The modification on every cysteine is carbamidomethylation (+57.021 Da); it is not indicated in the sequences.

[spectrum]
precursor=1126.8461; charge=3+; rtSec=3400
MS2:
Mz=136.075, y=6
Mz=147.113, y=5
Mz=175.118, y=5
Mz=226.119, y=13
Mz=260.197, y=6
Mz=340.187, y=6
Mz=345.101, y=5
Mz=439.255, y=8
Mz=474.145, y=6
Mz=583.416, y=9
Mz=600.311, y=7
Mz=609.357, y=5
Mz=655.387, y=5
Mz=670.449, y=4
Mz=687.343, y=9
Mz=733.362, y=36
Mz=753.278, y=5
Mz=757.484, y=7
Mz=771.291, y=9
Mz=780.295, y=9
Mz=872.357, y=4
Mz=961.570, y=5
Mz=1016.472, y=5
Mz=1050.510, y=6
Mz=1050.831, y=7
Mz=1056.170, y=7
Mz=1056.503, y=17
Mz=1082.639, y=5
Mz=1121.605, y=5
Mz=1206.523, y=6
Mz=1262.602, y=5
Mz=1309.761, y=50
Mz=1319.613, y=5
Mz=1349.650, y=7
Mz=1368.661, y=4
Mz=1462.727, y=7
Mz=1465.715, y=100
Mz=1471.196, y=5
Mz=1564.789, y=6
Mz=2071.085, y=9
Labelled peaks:
147.113 → y(1) +K
260.197 → y(2) +I
583.416 → y(5) +PLL
670.449 → y(6) +S
757.484 → y(7) +S
961.570 → y(9) +GF
1121.605 → y(10) +C
1368.661 → y(12) +SC
1465.715 → y(13) +P
733.362 → y(13)++
1564.789 → y(14) +V
780.295 → b(12)++
872.357 → b(14)++ +LA
345.101 → internal NDD
474.145 → internal ENDD
136.075 → Y immonium
Peptide: YDK(+162.05)SDESVENDDLAAVPSCCGFSSPLLIK 0.35; alternatively another sequence or form 0.65
Measured neutral mass: 3377.516 Da

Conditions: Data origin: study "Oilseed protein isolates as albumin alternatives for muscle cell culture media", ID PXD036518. The sample: organism: Brassica napus; material: rapeseed protein isolate; extract: alkaline extraction, acid precipitation, soluble at pH 7.2, ultrafiltration 3 kDa. Enzyme used for proteolysis: trypsin. Fragmentation by HCD; spectra measured on Orbitrap Exploris 480.